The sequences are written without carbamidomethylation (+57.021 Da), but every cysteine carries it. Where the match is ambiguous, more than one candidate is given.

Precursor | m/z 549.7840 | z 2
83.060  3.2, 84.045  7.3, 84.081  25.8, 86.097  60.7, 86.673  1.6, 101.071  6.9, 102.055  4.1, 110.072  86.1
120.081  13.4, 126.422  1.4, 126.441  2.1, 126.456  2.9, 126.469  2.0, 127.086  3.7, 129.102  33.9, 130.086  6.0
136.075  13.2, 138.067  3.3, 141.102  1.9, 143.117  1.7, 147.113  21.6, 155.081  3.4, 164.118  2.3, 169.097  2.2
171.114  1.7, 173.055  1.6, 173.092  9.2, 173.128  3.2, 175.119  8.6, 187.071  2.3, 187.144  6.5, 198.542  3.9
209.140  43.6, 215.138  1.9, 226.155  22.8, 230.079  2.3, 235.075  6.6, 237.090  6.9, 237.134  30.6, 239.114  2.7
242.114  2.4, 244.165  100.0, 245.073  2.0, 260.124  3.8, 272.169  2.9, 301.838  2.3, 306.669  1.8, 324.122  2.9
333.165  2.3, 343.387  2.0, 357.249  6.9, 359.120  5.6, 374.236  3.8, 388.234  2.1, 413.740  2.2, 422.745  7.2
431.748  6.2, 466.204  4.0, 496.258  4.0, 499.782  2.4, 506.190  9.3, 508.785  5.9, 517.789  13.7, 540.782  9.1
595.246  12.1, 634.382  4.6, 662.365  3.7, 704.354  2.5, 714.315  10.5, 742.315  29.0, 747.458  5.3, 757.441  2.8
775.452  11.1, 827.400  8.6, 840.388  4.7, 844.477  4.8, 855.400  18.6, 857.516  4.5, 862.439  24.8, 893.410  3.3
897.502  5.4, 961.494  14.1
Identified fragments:
147.113,y1 +K
244.165,y2 +P
357.249,y3 +L
961.494,y8
237.134,b2 +HV
466.204,b4 +ND
595.246,b5 +E
742.315,b6 +F
855.400,b7 +L
129.102,y1-H2O
130.086,y1-NH3
226.155,y2-H2O
333.165,b3-H2O
209.140,a2
714.315,a6
827.400,a7
540.782,p-H2O^2+
230.079,int(ND)
359.120,int(NDE)
506.190,int(NDEF)
84.045,imm(E-H2O)
84.081,imm(K-NH3)
86.097,imm(L/I)
102.055,imm(E)
110.072,imm(H)
120.081,imm(F)
Candidate sequences:
1. HVNDEFLPK	99%
Mods: none
Theoretical neutral mass: 1097.5506 Da
Mass error: +2.6 ppm
Matched intensity: 70%
Bonds covered: 7 of 8
Source protein: alpha-amylase (SMACR_03618, A0A8S9A1M9)
Measured neutral mass: 1097.553 Da

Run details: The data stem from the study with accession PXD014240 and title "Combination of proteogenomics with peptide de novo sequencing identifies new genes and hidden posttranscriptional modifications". Organism(s): Sordaria macrospora. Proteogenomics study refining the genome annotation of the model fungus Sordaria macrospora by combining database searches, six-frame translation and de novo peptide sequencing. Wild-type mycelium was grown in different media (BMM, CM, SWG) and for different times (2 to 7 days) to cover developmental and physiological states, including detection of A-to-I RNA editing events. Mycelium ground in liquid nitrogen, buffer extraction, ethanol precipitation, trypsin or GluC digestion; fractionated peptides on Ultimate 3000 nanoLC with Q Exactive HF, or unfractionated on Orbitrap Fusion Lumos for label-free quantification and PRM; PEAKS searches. Sample conditions: strain: R19027 (wild type); genotype: wild type; genome: PRJNA391581; material: mycelium; time: 7 days; medium: BMM liquid medium; method: trypsin digestion, pH 8. The protease used was trypsin.